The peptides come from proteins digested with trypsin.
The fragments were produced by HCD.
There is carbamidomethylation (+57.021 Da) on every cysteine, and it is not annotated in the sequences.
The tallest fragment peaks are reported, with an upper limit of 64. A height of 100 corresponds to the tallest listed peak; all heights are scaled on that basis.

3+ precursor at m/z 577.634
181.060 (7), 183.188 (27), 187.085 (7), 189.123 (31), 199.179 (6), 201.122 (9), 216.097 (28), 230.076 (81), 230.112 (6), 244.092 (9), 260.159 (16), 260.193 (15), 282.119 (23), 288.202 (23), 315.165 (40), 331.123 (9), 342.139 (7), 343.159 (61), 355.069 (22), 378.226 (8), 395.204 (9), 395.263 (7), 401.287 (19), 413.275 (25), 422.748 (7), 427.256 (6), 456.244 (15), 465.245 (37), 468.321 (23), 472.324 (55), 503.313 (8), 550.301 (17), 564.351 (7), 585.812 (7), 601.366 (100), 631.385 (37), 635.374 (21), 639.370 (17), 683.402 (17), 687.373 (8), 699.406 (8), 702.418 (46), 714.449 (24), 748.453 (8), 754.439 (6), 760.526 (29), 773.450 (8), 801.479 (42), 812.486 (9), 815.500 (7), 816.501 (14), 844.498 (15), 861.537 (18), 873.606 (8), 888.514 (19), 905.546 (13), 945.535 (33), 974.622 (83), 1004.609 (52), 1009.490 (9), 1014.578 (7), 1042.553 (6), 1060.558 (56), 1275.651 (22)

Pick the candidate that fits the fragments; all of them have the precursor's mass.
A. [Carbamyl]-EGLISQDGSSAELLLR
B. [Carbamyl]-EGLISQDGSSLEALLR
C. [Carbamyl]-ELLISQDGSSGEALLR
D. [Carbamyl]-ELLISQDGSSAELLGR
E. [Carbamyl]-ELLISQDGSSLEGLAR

Answer B: [Carbamyl]-EGLISQDGSSLEALLR. The number of matched b and y ions is 11 for A, 13 for B, 4 for C, 0 for D and 0 for E.

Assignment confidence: secure, 99%
Peak annotations:
internal IS: 201.122
internal SQ: 216.097
b2+: 230.076
internal QD: 244.092
y2+: 288.202
a3+: 315.165
internal SQD: 331.123
b3+: 343.159
y3+: 401.287
internal LEAL: 427.256
b4+: 456.244
y4+: 472.324
y11-H2O++: 585.812
y5+: 601.366
y6+: 714.449
y7+: 801.479
y8+: 888.514
y9+: 945.535
y10-H2O+: 1042.553
y10+: 1060.558
y12+: 1275.651